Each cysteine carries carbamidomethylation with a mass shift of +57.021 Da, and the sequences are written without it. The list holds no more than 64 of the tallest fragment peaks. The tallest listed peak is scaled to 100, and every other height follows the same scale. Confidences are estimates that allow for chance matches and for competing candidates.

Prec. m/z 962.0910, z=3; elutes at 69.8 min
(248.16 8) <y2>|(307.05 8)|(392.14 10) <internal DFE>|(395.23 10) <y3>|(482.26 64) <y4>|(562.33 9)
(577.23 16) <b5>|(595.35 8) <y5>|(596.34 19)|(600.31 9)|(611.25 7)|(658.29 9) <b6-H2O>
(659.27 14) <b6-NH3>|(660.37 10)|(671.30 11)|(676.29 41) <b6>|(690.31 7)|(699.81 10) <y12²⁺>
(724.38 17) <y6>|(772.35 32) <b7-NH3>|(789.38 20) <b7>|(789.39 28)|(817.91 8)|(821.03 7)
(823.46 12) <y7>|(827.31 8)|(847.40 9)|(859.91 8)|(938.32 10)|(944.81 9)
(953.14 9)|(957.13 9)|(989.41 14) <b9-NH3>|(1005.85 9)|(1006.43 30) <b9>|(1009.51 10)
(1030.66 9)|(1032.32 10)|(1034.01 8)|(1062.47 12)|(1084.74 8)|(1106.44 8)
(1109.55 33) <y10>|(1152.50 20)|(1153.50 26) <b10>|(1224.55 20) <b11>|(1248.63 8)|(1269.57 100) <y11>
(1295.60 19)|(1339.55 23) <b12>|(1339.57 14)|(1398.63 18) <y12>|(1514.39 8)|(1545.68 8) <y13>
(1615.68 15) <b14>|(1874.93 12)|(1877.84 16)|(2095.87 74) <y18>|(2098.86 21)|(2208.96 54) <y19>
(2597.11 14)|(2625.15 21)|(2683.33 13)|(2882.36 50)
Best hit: FAENDVIGCFADFECGNDVELSFTK
Confidence in the match: confident, 99%
Modified residues: only the fixed ones; Calculated monoisotopic mass: 2883.2368 Da; Error: +5.0 ppm; Intensity explained: 59%; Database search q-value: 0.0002; From protein: Heterogeneous nuclear ribonucleoprotein U-like protein 1 (HNRNPUL1, Q9BUJ2); Protein positions: 323-347; Protein's organism: Homo sapiens; Precursor neutral mass: 2883.251 Da; Order not fixed by the main ion series: F1-D5, G8-C9, G16-D18, T24-K25

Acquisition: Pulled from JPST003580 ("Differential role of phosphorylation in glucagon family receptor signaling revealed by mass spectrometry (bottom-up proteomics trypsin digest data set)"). The biological material was derived from Homo sapiens. Conditions of this sample: strain: FreeStyle 293-F; material: cells; treatment: biotinylated GCGR agonist; dose: 1 µM; time: 10 min. enzyme=trypsin.